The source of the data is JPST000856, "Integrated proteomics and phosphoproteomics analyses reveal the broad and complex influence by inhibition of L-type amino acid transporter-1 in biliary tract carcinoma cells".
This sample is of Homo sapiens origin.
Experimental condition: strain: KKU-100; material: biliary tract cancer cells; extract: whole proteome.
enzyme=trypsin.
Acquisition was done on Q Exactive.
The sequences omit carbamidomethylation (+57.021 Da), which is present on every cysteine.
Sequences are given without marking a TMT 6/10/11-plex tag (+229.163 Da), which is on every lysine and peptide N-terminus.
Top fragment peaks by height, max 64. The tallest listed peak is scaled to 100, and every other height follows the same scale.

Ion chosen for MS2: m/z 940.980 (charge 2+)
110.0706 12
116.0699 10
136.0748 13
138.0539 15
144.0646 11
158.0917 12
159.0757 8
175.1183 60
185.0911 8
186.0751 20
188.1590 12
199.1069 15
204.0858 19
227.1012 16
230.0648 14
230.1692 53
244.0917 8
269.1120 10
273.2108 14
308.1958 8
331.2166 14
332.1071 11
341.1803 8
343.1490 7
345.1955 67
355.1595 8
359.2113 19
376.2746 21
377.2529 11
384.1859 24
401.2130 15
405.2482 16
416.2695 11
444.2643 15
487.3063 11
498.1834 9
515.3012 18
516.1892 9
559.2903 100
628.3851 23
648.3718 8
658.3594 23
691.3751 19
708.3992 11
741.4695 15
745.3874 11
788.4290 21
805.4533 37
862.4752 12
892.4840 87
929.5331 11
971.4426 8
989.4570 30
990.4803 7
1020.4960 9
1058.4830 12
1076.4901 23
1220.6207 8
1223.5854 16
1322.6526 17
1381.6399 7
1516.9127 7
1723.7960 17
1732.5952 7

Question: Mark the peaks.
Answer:
175.12 → y1
401.21 → y3
708.40 → y6
805.45 → y7
892.48 → y8
1223.59 → y11
1322.65 → y12
345.20 → b1
444.26 → b2
559.29 → b3
658.36 → b4
745.39 → b5
989.46 → b7
1076.49 → b8
158.09 → y1-17
384.19 → y3-17
691.38 → y6-17
788.43 → y7-17
990.48 → y9-17
971.44 → b7-18
1058.48 → b8-18
416.27 → a2
185.09 → internal-SP
199.11 → internal-PE-28
227.10 → internal-PE
308.20 → internal-PPL
332.11 → internal-SED
405.25 → internal-PPPL
230.17 → whole tag

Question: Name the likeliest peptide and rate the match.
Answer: {"DVDVSEDSPPPLPER": "confident, 99%"}

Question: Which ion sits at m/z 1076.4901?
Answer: The peak at m/z 1076.4901 is assigned to b8, which represents the first 8 residues (DVDVSEDS), charge 1+.

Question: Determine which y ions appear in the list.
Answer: y1, y3, y6, y7, y8, y11 and y12.